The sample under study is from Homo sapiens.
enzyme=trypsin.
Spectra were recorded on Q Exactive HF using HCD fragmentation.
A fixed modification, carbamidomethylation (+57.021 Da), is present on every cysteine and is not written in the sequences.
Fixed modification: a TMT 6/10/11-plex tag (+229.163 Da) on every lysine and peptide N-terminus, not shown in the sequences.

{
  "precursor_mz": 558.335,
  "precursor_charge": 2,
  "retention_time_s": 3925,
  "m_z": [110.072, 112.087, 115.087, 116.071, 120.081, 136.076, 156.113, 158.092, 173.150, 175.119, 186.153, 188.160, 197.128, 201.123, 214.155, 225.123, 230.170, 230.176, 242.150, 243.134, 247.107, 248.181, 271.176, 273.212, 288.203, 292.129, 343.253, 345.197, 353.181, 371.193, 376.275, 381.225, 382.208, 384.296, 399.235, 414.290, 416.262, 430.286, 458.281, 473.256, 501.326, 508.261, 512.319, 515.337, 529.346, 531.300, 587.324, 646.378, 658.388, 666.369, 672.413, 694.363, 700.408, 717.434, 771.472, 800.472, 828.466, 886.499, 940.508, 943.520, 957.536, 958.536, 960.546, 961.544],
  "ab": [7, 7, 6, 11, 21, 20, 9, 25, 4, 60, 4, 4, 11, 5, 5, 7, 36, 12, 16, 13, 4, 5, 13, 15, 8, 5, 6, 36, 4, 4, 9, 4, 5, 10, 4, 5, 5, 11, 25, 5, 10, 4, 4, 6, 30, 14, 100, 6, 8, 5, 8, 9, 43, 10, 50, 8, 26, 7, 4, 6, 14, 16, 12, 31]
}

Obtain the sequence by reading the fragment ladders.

With m/z 558.335 and charge 2+, the precursor has a neutral mass of 1114.655 Da.

y series, C-terminal residue first, counted from water plus a proton (19.018):
y1 175.119: +156.101 = R
y2 288.203: +113.084 = L/I
y3 416.262: +128.059 = Q
y4 529.346: +113.084 = L/I
y5 658.388: +129.042 = E
y6 771.472: +113.084 = L/I
Intact peptide (MH+) less the final y ion: 344.19 = D with the terminal +229.16

b ladder from the N-terminus, baseline proton = 1.007:
b1 345.197: +344.190 = D with the terminal +229.16
b2 458.281: +113.084 = L/I
b3 587.324: +129.043 = E
b4 700.408: +113.084 = L/I
b5 828.466: +128.058 = Q
The whole peptide (MH+ - H2O) lies 269.19 above the last b ion, matching a gap that fits L/I + R (order open)

Sequence matched: DIELQIR (theoretical mass 1114.655 Da). Note that the steps do not separate L from I.

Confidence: almost certain, 99%
Peak labels: {"imm R-17": 112.087, "y(1)-17": 158.092, "y(1)": 175.119, "internal LQ-28": 214.155, "internal IE-18": 225.123, "tag ion": 230.170, "internal LQ": 242.150, "internal IE": 243.134, "y(2)-17": 271.176, "y(2)": 288.203, "b(1)": 345.197, "internal ELQ-18": 353.181, "internal ELQ": 371.193, "y(3)-17": 399.235, "y(3)": 416.262, "a(2)": 430.286, "b(2)": 458.281, "y(4)-17": 512.319, "y(4)": 529.346, "b(3)": 587.324, "y(5)": 658.388, "a(4)": 672.413, "b(4)": 700.408, "y(6)": 771.472, "a(5)": 800.472, "b(5)": 828.466}